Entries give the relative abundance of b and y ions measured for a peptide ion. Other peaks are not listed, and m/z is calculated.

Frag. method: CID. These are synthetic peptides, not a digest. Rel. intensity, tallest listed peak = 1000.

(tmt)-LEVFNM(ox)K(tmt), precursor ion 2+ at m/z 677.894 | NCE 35
- 343.254: 420 <b1+>
- 376.276: 200 <y1+>
- 472.297: 1000 <b2+>
- 523.311: 240 <y2+>
- 571.365: 630 <b3+>
- 637.354: 890 <y3+>
- 718.434: 330 <b4+>
- 784.422: 400 <y4+>
- 832.477: 220 <b5+>
- 883.491: 500 <y5+>
- 979.512: 100 <b6+>
- 1012.534: 480 <y6+>

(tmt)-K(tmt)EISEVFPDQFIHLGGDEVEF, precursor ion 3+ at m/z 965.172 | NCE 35
- 358.739: 88 <b2++>
- 415.281: 88 <b3++>
- 458.797: 88 <b4++>
- 523.240: 794 <y4+>
- 572.853: 941 <b6++>
- 587.428: 59 <b1+>
- 646.387: 735 <b7++>
- 695.288: 59 <y6+>
- 716.471: 59 <b2+>
- 752.310: 1000 <y7+>
- 753.349: 235 <y13++>
- 801.875: 59 <y14++>
- 816.456: 412 <b10++>
- 829.555: 88 <b3+>
- 865.394: 118 <y8+>
- 875.410: 118 <y15++>
- 889.990: 676 <b11++>
- 916.587: 88 <b4+>
- 946.532: 559 <b12++>
- 1002.453: 323 <y9+>
- 1015.062: 559 <b13++>
- 1045.629: 147 <b5+>
- 1071.604: 382 <b14++>
- 1100.114: 59 <b15++>
- 1115.537: 88 <y10+>
- 1128.625: 29 <b16++>
- 1144.698: 235 <b6+>
- 1186.139: 176 <b17++>
- 1250.660: 235 <b18++>
- 1262.605: 59 <y11+>
- 1291.766: 412 <b7+>
- 1300.194: 323 <b19++>
- 1364.715: 88 <b20++>
- 1390.664: 59 <y12+>
- 1503.846: 29 <b9+>
- 1505.691: 29 <y13+>
- 1602.743: 294 <y14+>
- 1749.812: 59 <y15+>

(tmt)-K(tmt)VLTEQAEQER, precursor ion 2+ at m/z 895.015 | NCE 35
- 304.162: 20 <y2+>
- 432.220: 320 <y3+>
- 515.339: 90 <b5++>
- 552.270: 10 <y9++>
- 561.263: 110 <y4+>
- 579.368: 360 <b6++>
- 587.428: 980 <b1+>
- 601.804: 30 <y10++>
- 614.887: 330 <b7++>
- 632.300: 140 <y5+>
- 679.408: 450 <b8++>
- 686.497: 500 <b2+>
- 743.438: 830 <b9++>
- 760.358: 650 <y6+>
- 799.581: 560 <b3+>
- 807.959: 670 <b10++>
- 900.628: 100 <b4+>
- 990.449: 440 <y8+>
- 1029.671: 730 <b5+>
- 1103.533: 640 <y9+>
- 1157.729: 320 <b6+>
- 1202.601: 1000 <y10+>
- 1228.767: 290 <b7+>
- 1357.809: 630 <b8+>
- 1485.868: 130 <b9+>
- 1614.910: 540 <b10+>

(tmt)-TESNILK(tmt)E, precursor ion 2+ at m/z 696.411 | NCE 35
- 331.218: 110 <b1+>
- 460.260: 320 <b2+>
- 505.318: 320 <y2+>
- 531.306: 40 <y7++>
- 547.292: 90 <b3+>
- 618.402: 430 <y3+>
- 622.884: 1000 <b7++>
- 661.335: 250 <b4+>
- 731.486: 140 <y4+>
- 774.419: 320 <b5+>
- 845.529: 120 <y5+>
- 887.504: 260 <b6+>
- 932.561: 400 <y6+>
- 1061.604: 190 <y7+>

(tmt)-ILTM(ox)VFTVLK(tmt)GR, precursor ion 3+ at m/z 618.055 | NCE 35
- 232.140: 129 <y2+>
- 295.203: 32 <y3++>
- 343.254: 742 <b1+>
- 351.745: 129 <y4++>
- 401.279: 194 <y5++>
- 451.803: 258 <y6++>
- 456.338: 290 <b2+>
- 525.337: 290 <y7++>
- 557.386: 129 <b3+>
- 574.871: 355 <y8++>
- 589.398: 355 <y3+>
- 648.389: 65 <y9++>
- 698.913: 290 <y10++>
- 702.482: 387 <y4+>
- 704.421: 387 <b4+>
- 755.455: 1000 <y11++>
- 801.551: 226 <y5+>
- 803.490: 387 <b5+>
- 811.012: 484 <b10++>
- 839.523: 581 <b11++>
- 902.598: 226 <y6+>
- 950.558: 65 <b6+>
- 1049.667: 97 <y7+>
- 1051.606: 97 <b7+>

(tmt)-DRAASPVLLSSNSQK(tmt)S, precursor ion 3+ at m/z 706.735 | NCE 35
- 286.671: 42 <b3++>
- 322.190: 21 <b4++>
- 339.703: 21 <y4++>
- 345.197: 396 <b1+>
- 365.706: 42 <b5++>
- 414.232: 62 <b6++>
- 463.308: 437 <y2+>
- 463.766: 188 <b7++>
- 483.756: 83 <y7++>
- 501.298: 42 <b2+>
- 520.309: 1000 <b8++>
- 540.298: 125 <y8++>
- 572.335: 62 <b3+>
- 576.851: 667 <b9++>
- 591.366: 292 <y3+>
- 596.840: 146 <y9++>
- 620.367: 875 <b10++>
- 643.372: 188 <b4+>
- 646.375: 333 <y10++>
- 663.883: 542 <b11++>
- 678.398: 937 <y4+>
- 694.901: 542 <y11++>
- 720.904: 250 <b12++>
- 730.405: 125 <b5+>
- 738.417: 21 <y12++>
- 764.420: 188 <b13++>
- 773.936: 83 <y13++>
- 792.441: 313 <y5+>
- 809.454: 62 <y14++>
- 827.457: 62 <b6+>
- 828.449: 271 <b14++>
- 879.473: 729 <y6+>
- 887.505: 292 <y15++>
- 926.526: 146 <b7+>
- 966.505: 437 <y7+>
- 1039.610: 271 <b8+>
- 1079.589: 104 <y8+>
- 1152.694: 146 <b9+>
- 1192.673: 62 <y9+>
- 1239.726: 62 <b10+>
- 1326.758: 21 <b11+>

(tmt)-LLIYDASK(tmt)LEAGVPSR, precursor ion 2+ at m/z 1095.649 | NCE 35
- 343.254: 110 <b1+>
- 359.204: 170 <y3+>
- 456.338: 280 <b2+>
- 458.272: 10 <y4+>
- 515.294: 60 <y5+>
- 569.422: 200 <b3+>
- 586.331: 420 <y6+>
- 636.877: 40 <y10++>
- 672.396: 650 <y11++>
- 681.924: 40 <b8++>
- 715.373: 150 <y7+>
- 732.486: 100 <b4+>
- 738.466: 30 <b9++>
- 802.987: 130 <b10++>
- 811.441: 100 <y13++>
- 828.457: 180 <y8+>
- 838.505: 70 <b11++>
- 847.513: 960 <b5+>
- 867.016: 220 <b12++>
- 867.983: 150 <y14++>
- 916.550: 250 <b13++>
- 918.550: 120 <b6+>
- 924.525: 180 <y15++>
- 965.077: 60 <b14++>
- 1005.582: 60 <b7+>
- 1008.593: 200 <b15++>
- 1185.715: 50 <y9+>
- 1272.747: 120 <y10+>
- 1343.784: 1000 <y11+>
- 1362.840: 150 <b8+>
- 1458.811: 290 <y12+>
- 1475.924: 170 <b9+>
- 1604.966: 390 <b10+>
- 1621.875: 490 <y13+>
- 1676.004: 190 <b11+>
- 1733.025: 90 <b12+>
- 1734.959: 210 <y14+>
- 1832.093: 460 <b13+>
- 1848.043: 170 <y15+>
- 1929.146: 10 <b14+>

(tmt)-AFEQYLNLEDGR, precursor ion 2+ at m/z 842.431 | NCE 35
- 301.207: 150 <b1+>
- 347.167: 130 <y3+>
- 448.276: 160 <b2+>
- 476.210: 40 <y4+>
- 554.275: 10 <y9++>
- 577.318: 430 <b3+>
- 589.294: 90 <y5+>
- 703.337: 190 <y6+>
- 705.377: 390 <b4+>
- 816.421: 190 <y7+>
- 868.440: 360 <b5+>
- 979.484: 240 <y8+>
- 981.524: 340 <b6+>
- 1095.567: 280 <b7+>
- 1107.543: 300 <y9+>
- 1208.651: 200 <b8+>
- 1236.585: 170 <y10+>
- 1337.694: 280 <b9+>
- 1383.654: 310 <y11+>
- 1452.721: 1000 <b10+>
- 1509.742: 80 <b11+>

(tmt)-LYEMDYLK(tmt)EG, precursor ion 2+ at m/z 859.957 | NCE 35
- 343.254: 280 <b1+>
- 506.318: 160 <b2+>
- 542.781: 40 <y7++>
- 562.340: 180 <y3+>
- 607.302: 80 <y8++>
- 635.360: 380 <b3+>
- 675.424: 140 <y4+>
- 688.834: 20 <y9++>
- 757.920: 780 <b8++>
- 766.401: 160 <b4+>
- 822.441: 820 <b9++>
- 838.487: 1000 <y5+>
- 881.428: 880 <b5+>
- 953.514: 200 <y6+>
- 1044.491: 180 <b6+>
- 1084.555: 360 <y7+>
- 1157.575: 220 <b7+>
- 1213.597: 220 <y8+>
- 1376.661: 320 <y9+>

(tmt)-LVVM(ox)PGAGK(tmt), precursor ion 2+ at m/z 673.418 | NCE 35
- 343.254: 280 <b1+>
- 376.276: 210 <y1+>
- 403.226: 10 <y6++>
- 433.297: 130 <y2+>
- 442.323: 450 <b2+>
- 502.294: 10 <y8++>
- 504.334: 60 <y3+>
- 541.391: 520 <b3+>
- 561.356: 300 <y4+>
- 658.409: 1000 <y5+>
- 688.427: 480 <b4+>
- 785.479: 370 <b5+>
- 805.444: 220 <y6+>
- 842.501: 30 <b6+>
- 904.512: 280 <y7+>
- 913.538: 60 <b7+>
- 970.559: 50 <b8+>
- 1003.581: 180 <y8+>

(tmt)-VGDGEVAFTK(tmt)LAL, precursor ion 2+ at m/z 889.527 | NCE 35
- 329.239: 50 <b1+>
- 386.260: 50 <b2+>
- 496.821: 10 <y7++>
- 501.287: 430 <b3+>
- 546.355: 20 <y8++>
- 558.308: 20 <b4+>
- 639.387: 40 <y10++>
- 673.481: 60 <y4+>
- 687.351: 200 <b5+>
- 696.900: 40 <y11++>
- 725.411: 40 <y12++>
- 731.919: 410 <b10++>
- 774.529: 500 <y5+>
- 786.419: 110 <b6+>
- 788.461: 590 <b11++>
- 823.980: 1000 <b12++>
- 857.457: 690 <b7+>
- 921.597: 70 <y6+>
- 992.634: 160 <y7+>
- 1004.525: 80 <b8+>
- 1091.703: 130 <y8+>
- 1105.573: 20 <b9+>
- 1220.745: 20 <y9+>
- 1277.767: 520 <y10+>
- 1392.794: 30 <y11+>
- 1449.815: 80 <y12+>

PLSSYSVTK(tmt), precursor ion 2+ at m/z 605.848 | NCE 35
- 211.144: 70 <b2+>
- 298.176: 120 <b3+>
- 376.276: 460 <y1+>
- 385.208: 50 <b4+>
- 413.747: 50 <y5++>
- 457.263: 30 <y6++>
- 477.323: 1000 <y2+>
- 500.779: 30 <y7++>
- 548.271: 280 <b5+>
- 557.321: 40 <y8++>
- 576.392: 390 <y3+>
- 635.304: 110 <b6+>
- 663.424: 740 <y4+>
- 734.372: 120 <b7+>
- 826.487: 200 <y5+>
- 835.420: 80 <b8+>
- 913.519: 130 <y6+>
- 1000.551: 350 <y7+>
- 1113.635: 20 <y8+>

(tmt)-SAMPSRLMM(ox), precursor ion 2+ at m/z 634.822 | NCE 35
- 388.239: 143 <b2+>
- 430.237: 143 <b6++>
- 519.280: 428 <b3+>
- 552.299: 1000 <b8++>
- 750.364: 286 <y6+>